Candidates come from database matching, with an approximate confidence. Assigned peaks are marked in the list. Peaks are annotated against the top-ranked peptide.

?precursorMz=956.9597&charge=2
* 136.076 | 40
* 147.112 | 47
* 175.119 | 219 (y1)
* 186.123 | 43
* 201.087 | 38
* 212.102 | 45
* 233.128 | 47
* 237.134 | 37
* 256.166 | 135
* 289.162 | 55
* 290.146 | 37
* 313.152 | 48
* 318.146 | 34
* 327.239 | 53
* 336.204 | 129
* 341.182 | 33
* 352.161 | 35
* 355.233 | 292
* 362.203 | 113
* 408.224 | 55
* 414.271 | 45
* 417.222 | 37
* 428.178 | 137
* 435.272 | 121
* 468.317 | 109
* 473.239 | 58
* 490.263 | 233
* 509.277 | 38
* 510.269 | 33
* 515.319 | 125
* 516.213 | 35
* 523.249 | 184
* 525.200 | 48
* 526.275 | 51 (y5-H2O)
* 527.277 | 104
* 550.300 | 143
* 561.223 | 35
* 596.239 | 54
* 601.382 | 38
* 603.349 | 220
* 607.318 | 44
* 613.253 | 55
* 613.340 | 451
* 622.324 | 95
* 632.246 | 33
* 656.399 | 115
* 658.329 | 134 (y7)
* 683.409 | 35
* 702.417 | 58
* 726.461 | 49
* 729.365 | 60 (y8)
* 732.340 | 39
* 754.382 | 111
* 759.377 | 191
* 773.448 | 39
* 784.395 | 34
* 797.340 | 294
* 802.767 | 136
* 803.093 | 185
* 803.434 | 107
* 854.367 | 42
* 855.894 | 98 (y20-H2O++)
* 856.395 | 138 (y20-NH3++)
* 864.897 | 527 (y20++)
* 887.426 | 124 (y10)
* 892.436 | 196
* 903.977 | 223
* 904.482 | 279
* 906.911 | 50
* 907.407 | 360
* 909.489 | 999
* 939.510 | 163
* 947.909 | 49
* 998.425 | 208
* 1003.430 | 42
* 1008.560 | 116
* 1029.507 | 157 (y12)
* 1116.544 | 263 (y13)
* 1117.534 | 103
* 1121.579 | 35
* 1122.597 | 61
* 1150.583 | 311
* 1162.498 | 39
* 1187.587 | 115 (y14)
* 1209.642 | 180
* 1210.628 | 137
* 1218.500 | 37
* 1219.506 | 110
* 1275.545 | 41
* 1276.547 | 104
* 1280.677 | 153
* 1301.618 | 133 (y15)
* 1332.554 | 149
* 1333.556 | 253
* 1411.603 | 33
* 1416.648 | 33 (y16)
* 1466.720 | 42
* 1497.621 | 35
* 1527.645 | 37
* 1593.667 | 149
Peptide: ALPGGTDNASAASAAGGSGPQR
Match probability: 90%
Could also be: none in contention
Monoisotopic mass: 1911.9035 Da | Precursor error: +0.7 ppm | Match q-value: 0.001 | Protein: Neuronal pentraxin receptor (Nptxr, Q99J85) | Location: 35-56 | Protein's organism: Mus musculus

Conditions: The sample comes from Mus musculus. Sample details: genotype: wild type. Proteins were cut into peptides with trypsin. Spectra were recorded on Q Exactive Plus using HCD fragmentation.